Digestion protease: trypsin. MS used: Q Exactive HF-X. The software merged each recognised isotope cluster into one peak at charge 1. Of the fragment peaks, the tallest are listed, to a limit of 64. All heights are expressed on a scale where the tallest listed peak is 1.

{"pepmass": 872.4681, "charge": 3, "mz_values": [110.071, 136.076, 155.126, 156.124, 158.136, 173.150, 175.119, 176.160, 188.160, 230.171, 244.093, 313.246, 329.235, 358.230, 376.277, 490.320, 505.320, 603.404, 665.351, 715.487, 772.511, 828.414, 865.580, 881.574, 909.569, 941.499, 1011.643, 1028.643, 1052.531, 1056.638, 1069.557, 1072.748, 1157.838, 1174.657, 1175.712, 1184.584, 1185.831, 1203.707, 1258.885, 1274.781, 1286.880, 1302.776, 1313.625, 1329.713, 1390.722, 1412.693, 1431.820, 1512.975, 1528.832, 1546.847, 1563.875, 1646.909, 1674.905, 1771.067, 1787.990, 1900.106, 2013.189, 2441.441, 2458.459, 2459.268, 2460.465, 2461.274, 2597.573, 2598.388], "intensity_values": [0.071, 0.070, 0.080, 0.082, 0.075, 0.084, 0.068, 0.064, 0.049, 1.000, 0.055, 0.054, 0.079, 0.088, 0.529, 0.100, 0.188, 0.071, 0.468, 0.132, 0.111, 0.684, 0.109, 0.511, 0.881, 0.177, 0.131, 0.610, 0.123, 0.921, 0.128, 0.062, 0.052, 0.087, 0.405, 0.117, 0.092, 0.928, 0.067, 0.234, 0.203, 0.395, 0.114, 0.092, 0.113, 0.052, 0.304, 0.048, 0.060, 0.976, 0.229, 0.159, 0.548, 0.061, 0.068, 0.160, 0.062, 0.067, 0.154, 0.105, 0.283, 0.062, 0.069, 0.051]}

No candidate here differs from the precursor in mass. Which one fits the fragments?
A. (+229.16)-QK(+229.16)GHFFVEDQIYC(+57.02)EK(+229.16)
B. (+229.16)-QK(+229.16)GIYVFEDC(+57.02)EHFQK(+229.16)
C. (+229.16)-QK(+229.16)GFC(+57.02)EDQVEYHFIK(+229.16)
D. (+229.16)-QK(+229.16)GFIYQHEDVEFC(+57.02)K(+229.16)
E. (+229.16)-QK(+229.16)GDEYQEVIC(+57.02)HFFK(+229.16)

It's A: (+229.16)-QK(+229.16)GHFFVEDQIYC(+57.02)EK(+229.16).

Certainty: 0.99
Peaks accounted for:
- imm H, 110.071
- imm Y, 136.076
- cleaved tag, 230.171
- int. DQ, 244.093
- b1, 358.230
- y1, 376.277
- y2, 505.320
- y3, 665.351
- b2, 715.487
- b3, 772.511
- y4, 828.414
- a4, 881.574
- b4, 909.569
- y5, 941.499
- a5, 1028.643
- y6-NH3, 1052.531
- b5, 1056.638
- y6, 1069.557
- a6, 1175.712
- y7, 1184.584
- b6, 1203.707
- a7, 1274.781
- b7, 1302.776
- y8, 1313.625
- y9, 1412.693
- b8, 1431.820
- b9-H2O, 1528.832
- b9, 1546.847
- a10, 1646.909
- b10, 1674.905
- b11, 1787.990